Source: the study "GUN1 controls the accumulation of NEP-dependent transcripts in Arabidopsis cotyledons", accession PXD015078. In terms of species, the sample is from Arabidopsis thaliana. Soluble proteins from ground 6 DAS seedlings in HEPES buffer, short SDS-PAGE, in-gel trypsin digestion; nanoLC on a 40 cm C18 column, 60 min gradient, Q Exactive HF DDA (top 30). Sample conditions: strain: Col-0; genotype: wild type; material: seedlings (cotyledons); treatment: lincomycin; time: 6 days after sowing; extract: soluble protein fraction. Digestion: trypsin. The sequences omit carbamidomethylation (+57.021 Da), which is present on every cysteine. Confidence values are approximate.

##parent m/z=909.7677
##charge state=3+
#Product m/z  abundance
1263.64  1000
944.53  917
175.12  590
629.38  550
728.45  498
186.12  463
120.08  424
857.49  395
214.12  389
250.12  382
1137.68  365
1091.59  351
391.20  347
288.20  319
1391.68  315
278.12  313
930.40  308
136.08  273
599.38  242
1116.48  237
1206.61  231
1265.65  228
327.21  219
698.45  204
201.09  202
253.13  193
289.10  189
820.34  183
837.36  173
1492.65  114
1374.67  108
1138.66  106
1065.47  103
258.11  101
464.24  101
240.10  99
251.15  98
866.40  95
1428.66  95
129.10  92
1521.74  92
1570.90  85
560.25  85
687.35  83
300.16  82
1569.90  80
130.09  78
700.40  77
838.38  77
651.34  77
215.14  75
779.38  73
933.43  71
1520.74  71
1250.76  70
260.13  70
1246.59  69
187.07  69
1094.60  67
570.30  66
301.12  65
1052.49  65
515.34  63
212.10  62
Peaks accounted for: 175.12 = y1 +R, 288.20 = y2 +I, 515.34 = y4 +NL, 629.38 = y5 +N, 728.45 = y6 +V, 857.49 = y7 +E, 944.53 = y8 +S, 1091.59 = y9 +F, 1206.61 = y10 +D, 1263.64 = y11 +G, 1391.68 = y12 +Q, 1520.74 = y13 +E, 278.12 = b2 +NY, 391.20 = b3 +L, 837.36 = b7, 1065.47 = b9 +ID, 1246.59 = y11-NH3, 1374.67 = y12-NH3, 687.35 = y12-H2O++, 820.34 = b7-NH3, 933.43 = b8-NH3, 250.12 = a2, 186.12 = internal-VN-CO, 187.07 = internal-DA, 201.09 = internal-AE, 214.12 = internal-VN, 240.10 = internal-EQ-H2O, 258.11 = internal-EQ, 289.10 = internal-CQ, 300.16 = internal-AID, 301.12 = internal-QGD, 120.08 = imm(F), 136.08 = imm(Y), 1521.74 = y13 M+1
Suggested sequence: NYLCQSAIDAAEQGDFSEVNNLIR - 99%
Molecular formula: C115H179N33O42S
Calculated monoisotopic mass: 2726.2606 Da
Mass error: +7.6 ppm
Order taken from the database: N1-Y2, C4-A7, I8-D9, N21-L22